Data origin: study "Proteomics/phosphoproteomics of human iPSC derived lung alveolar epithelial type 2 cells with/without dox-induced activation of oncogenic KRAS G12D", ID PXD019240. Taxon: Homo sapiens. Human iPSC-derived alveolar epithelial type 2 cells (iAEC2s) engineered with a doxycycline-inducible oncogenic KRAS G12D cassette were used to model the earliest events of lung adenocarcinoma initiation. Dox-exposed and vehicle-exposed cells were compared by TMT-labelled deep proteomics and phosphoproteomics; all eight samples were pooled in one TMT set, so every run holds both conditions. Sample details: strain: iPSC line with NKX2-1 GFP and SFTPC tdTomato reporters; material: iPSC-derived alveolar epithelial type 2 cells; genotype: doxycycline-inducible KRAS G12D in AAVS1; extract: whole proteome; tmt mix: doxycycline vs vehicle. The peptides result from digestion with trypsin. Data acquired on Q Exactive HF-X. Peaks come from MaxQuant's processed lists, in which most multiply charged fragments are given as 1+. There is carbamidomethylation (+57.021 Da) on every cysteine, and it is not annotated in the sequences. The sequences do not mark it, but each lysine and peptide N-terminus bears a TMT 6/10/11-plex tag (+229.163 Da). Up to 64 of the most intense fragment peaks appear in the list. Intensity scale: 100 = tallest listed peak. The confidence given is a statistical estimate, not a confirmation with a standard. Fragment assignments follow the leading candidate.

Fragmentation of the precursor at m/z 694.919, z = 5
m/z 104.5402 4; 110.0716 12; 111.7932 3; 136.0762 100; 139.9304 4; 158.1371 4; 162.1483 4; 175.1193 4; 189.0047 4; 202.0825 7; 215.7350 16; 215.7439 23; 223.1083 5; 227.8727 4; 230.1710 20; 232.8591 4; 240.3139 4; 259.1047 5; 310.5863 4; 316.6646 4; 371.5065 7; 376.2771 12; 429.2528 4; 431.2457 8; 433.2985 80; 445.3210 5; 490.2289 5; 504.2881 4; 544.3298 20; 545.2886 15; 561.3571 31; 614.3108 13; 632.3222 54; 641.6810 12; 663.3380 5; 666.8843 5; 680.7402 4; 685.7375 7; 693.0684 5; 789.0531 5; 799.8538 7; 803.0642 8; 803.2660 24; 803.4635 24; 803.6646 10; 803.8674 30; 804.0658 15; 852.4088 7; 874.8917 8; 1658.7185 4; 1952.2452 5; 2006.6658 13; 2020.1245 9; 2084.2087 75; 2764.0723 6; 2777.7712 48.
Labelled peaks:
m/z 376.2771: y1 +K
m/z 433.2985: y2 +G
m/z 561.3571: y3 +Q
m/z 431.2457: b3 +SGG
m/z 545.2886: b4 +N
m/z 632.3222: b5 +S
m/z 852.4088: b7 +YG
m/z 544.3298: y3-NH3
m/z 614.3108: b5-H2O
m/z 202.0825: internal-NS
m/z 259.1047: internal-GNS
m/z 110.0716: H immonium
m/z 136.0762: Y immonium
m/z 230.1710: tag ion
Candidate: SGGNSYGSGGASYNPGSHGGYGGGSGGGSSYQGK, tentative
Precursor neutral mass: 3469.559 Da